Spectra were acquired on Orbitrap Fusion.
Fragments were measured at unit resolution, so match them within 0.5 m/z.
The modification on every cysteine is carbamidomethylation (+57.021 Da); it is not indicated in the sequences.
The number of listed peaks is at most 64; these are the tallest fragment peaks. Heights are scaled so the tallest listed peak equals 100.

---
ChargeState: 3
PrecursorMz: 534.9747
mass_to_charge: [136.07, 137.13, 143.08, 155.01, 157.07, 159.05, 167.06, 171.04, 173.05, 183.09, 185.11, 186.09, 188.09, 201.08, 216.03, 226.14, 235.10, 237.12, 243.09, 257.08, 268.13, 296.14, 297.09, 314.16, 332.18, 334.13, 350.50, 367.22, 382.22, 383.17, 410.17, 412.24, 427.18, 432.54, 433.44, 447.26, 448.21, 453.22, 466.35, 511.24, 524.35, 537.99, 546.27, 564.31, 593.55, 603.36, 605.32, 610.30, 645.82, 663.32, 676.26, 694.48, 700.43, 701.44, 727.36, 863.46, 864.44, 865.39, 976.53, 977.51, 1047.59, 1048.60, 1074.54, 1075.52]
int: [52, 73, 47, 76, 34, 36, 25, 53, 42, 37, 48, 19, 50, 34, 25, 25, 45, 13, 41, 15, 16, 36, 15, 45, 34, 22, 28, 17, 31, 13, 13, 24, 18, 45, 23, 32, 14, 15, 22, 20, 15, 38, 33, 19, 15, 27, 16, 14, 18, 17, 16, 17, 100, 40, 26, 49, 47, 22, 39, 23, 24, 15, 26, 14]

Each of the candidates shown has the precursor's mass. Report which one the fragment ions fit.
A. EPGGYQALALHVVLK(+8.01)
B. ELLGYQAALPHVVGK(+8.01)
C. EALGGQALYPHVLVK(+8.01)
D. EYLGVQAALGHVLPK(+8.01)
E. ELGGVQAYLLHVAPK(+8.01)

Candidate C, EALGGQALYPHVLVK(+8.01).

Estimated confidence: very strong
Marked peaks: Y immonium at 136.07, y1-H2O+ at 137.13, y1+ at 155.01, a2+ at 173.05, b2-H2O+ at 183.09, b2+ at 201.08, y2-NH3+ at 237.12, b3-H2O+ at 296.14, b3+ or b7++ at 314.16, y3+ at 367.22, b5-H2O+ at 410.17, y7++ at 432.54, y4+ at 466.35, y9++ at 524.35, y5+ at 603.36, y12++ at 645.82, y6+ at 700.43, y6+ isotope at 701.44, y7+ at 863.46, y8+ at 976.53, y8+ isotope at 977.51, y9+ at 1047.59, y9+ isotope at 1048.60